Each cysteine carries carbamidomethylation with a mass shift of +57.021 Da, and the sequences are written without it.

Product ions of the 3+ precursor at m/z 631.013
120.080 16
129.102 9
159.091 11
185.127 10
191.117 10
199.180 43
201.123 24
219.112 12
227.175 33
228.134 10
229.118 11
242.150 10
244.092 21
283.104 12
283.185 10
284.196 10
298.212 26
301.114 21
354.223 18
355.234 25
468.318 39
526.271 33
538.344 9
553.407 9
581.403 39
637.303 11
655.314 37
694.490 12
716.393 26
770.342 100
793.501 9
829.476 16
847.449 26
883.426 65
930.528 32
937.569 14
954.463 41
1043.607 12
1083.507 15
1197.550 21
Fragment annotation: y2 +QK[Label:13C(6)15N(2)] 283.185; y3 +A 354.223; y5 +GD 526.271; y6 +E 655.314; y7 +D 770.342; y8 +L 883.426; y9 +A 954.463; y10 +E 1083.507; y11 +N 1197.550; b2 +IL 227.175; b3 +A 298.212; b5 +IG 468.318; b6 +L 581.403; b7 +I 694.490; b9 +NE 937.569; y6-H2O 637.303; a2 199.180; a6 553.407; LA internal 185.127; LD-CO internal 201.123; IN internal 228.134; LD internal 229.118; AIG internal 242.150; NE internal 244.092; IGL internal 284.196; LAIG internal 355.234
Peptide candidates:
  ILAIGLINEALDEGDAQK[Label:13C(6)15N(2)] [almost certain]
Modified residues: a heavy SILAC label on K18 | Calculated monoisotopic mass: 1890.0190 Da | Explained intensity: 76% | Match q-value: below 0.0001 | Observed mass: 1890.017 Da | Order taken from the database: I4-G5, G14-D15, Q17-K18

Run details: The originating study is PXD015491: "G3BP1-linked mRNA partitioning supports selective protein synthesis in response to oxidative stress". Taxonomy: Homo sapiens. The study asks how the stress granule nucleator G3BP1 partitions mRNAs and proteins under arsenite-induced oxidative stress in prostate cancer PC-3 cells. For proteomics, APEX proximity labelling compared heavy SILAC cells expressing APEX-G3BP1 with light SILAC cells expressing empty APEX vector, with or without arsenite. Biotinylated proteins were pulled down with streptavidin and the light and heavy samples were mixed per run. Recorded for this sample: strain: PC-3; material: cells; extract: streptavidin pull-down of APEX-biotinylated proteins; silac mix: light empty-vector APEX control and heavy APEX-G3BP1. The digesting enzyme was trypsin. Acquisition details: instrument Orbitrap Fusion Lumos, fragmentation HCD.